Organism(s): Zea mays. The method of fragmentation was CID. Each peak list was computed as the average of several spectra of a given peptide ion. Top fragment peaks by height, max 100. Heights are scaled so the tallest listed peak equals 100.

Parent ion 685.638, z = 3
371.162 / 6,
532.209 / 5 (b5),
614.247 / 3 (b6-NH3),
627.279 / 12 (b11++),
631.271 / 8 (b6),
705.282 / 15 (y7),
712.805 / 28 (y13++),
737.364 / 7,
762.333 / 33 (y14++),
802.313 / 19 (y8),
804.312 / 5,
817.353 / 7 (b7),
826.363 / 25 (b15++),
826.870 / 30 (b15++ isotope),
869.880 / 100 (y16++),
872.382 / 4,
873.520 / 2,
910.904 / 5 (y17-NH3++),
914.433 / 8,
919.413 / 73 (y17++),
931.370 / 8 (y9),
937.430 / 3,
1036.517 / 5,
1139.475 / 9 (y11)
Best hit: GC[+57.0215]VSQVWVHAEPDEGDGGR (near certain)
Monoisotopic mass: 2053.8912 Da
Bonds covered: 10 of 18
Stretches of unproven order: G1-C2, S4-Q5, H9-A10, D13-G15, D16-R19